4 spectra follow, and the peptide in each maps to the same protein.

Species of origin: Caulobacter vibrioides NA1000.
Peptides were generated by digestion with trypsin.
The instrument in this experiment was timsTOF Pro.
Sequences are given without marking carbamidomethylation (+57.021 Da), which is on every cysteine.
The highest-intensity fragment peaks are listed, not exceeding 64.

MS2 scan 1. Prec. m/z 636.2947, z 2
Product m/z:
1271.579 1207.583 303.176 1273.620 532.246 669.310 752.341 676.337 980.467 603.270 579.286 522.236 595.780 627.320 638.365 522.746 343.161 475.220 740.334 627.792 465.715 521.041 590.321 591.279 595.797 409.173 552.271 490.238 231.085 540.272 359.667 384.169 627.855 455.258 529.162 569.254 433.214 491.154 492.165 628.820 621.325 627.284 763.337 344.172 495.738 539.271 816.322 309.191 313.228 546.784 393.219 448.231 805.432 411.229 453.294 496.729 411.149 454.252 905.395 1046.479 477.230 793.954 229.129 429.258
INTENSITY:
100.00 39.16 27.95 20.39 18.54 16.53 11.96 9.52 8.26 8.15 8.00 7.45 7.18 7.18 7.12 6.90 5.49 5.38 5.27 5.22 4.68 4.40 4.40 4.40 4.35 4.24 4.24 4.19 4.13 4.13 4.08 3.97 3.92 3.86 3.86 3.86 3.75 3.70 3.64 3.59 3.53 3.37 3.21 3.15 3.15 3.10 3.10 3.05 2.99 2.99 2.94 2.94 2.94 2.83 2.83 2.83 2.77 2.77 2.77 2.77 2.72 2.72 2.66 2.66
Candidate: DLGGLM(ox)HGGDQR
How sure: confident, 99%
Close rivals: none
Matched peaks: 303.176: y2; 343.161: b4; 475.220: y4; 490.238: y10-CH4SO^2+; 522.236: y10^2+; 532.246: y5; 603.270: b6; 627.284: parent-H2O^2+; 627.792: parent-NH3^2+; 669.310: y6; 676.337: b7-CH4SO; 740.334: b7; 752.341: y7-CH4SO; 1271.579: parent

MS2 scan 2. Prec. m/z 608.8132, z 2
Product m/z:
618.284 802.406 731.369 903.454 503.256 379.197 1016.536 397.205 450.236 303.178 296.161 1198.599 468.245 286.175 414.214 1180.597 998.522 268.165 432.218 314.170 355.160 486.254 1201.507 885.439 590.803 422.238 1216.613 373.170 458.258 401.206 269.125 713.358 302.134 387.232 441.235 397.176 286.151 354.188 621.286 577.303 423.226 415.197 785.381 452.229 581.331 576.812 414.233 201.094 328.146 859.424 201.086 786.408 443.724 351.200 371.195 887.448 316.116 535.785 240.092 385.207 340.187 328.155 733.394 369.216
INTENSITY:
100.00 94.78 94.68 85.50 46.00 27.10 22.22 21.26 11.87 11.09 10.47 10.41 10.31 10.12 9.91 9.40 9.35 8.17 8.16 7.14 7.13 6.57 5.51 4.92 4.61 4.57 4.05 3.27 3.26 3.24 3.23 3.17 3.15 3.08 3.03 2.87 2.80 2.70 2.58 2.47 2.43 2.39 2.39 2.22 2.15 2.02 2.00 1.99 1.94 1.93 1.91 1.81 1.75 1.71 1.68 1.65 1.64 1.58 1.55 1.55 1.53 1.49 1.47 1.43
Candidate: EALTALDAEQR
How sure: confident, 99%
Close rivals: none
Matched peaks: 201.086: b2; 286.151: y2-NH3; 286.175: a3; 296.161: b3-H2O; 303.178: y2; 314.170: b3; 316.116: internal DAE; 397.205: b4-H2O; 414.214: y3-H2O; 415.197: y3-NH3; 432.218: y3; 452.229: y8^2+; 458.258: a5; 468.245: b5-H2O; 486.254: b5; 503.256: y4; 535.785: y10-NH3^2+; 581.331: b6-H2O; 618.284: y5; 713.358: y6-H2O; 731.369: y6; 785.381: y7-NH3; 802.406: y7; 885.439: y8-H2O; 903.454: y8; 998.522: y9-H2O; 1016.536: y9; 1216.613: parent

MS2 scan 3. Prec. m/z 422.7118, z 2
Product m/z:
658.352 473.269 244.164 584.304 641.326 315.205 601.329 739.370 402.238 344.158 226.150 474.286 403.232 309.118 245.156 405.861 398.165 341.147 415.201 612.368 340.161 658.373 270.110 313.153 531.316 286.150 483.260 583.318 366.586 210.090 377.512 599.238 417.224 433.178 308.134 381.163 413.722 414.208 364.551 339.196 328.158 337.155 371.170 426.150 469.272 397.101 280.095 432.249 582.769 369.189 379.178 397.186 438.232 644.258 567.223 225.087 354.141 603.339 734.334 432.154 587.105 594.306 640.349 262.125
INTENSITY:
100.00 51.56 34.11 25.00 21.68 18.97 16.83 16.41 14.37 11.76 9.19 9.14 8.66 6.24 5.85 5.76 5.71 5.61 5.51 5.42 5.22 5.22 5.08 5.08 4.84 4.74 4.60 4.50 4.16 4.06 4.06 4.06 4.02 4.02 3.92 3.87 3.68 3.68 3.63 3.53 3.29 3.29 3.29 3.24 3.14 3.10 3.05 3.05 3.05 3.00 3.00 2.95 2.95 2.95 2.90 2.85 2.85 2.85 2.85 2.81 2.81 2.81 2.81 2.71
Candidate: DAGQASAPK
How sure: confident, 99%
Close rivals: none
Matched peaks: 244.164: y2; 315.205: y3; 344.158: internal GQAS; 354.141: b4-H2O; 402.238: y4; 473.269: y5; 583.318: y6-H2O; 584.304: y6-NH3; 601.329: y6; 640.349: y7-H2O; 641.326: y7-NH3; 658.352: y7

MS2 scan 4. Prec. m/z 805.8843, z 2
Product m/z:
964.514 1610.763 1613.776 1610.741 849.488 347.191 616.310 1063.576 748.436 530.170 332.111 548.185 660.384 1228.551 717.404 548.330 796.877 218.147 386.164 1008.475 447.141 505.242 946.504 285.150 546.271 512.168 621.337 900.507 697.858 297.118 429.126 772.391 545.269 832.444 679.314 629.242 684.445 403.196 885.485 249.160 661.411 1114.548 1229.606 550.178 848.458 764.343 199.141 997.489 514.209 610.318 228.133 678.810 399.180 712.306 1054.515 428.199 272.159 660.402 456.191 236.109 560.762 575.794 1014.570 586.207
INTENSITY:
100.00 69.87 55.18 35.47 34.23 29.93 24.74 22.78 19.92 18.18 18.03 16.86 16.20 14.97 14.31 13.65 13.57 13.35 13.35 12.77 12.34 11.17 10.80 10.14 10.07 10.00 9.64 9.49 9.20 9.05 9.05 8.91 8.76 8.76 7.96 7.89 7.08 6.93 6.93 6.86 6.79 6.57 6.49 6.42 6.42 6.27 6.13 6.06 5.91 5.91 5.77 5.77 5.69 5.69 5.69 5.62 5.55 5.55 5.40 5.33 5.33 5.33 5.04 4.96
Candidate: TDDDTVDTSLM(ox)LLR
How sure: confident, 99%
Close rivals: none
Matched peaks: 332.111: b3; 429.126: b4-H2O; 447.141: b4; 530.170: b5-H2O; 548.185: b5; 548.330: y4; 629.242: b6-H2O; 661.411: y5; 684.445: y6-CH4SO; 697.858: y12^2+; 748.436: y6; 796.877: parent-H2O^2+; 832.444: y7-NH3; 849.488: y7; 946.504: y8-H2O; 964.514: y8; 1063.576: y9; 1610.763: parent

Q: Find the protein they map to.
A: Peptidase, M16 family (CCNA_02721, A0A0H3CCX1).

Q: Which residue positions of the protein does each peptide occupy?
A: DAGQASAPK (34-42), TDDDTVDTSLMLLR (171-184), EALTALDAEQR (399-409), DLGGLMHGGDQR (698-709).

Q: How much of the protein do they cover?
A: 46 of 976 residues, which is 5%.